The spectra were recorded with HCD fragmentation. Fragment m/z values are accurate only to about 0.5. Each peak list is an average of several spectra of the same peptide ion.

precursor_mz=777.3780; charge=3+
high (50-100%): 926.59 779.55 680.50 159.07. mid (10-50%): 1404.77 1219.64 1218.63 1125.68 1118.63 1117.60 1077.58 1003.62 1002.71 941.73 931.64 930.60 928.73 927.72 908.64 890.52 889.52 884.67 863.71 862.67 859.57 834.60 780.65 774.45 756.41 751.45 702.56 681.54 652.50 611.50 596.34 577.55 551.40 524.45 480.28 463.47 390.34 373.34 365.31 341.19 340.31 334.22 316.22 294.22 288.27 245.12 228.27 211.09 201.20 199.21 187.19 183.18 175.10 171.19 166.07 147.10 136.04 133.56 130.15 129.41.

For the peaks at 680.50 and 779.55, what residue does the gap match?
The two peaks differ by 99.05; this matches valine (V), residue mass 99.07.

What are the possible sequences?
{"ARIPLEVM[Oxidation]WTDIDYMDAFK": "99%"}

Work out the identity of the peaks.
y1-NH3+ 130.15, immonium Y 136.04, y1+ 147.10, immonium W 159.07, b3++ 171.19, y3++ 183.18, b2+ 228.27, y2+ 294.22, b3+ or b6++ 341.19, y3+ 365.31, b7++ 390.34, y4+ 480.28, b5+ 551.40, y5+ 611.50, a6+ 652.50, b6+ 680.50, b6+ isotope 681.54, y6-H2O+ 756.41, y6+ 774.45, b7+ 779.55, b7+ isotope 780.65, y7+ 889.52, b8-H2O+ 908.64, b8+ 926.59, b8+ isotope 927.72, y8+ 1002.71, y8+ isotope 1003.62, y9+ 1117.60, y9+ isotope 1118.63, y10+ 1218.63, y10+ isotope 1219.64, y11+ 1404.77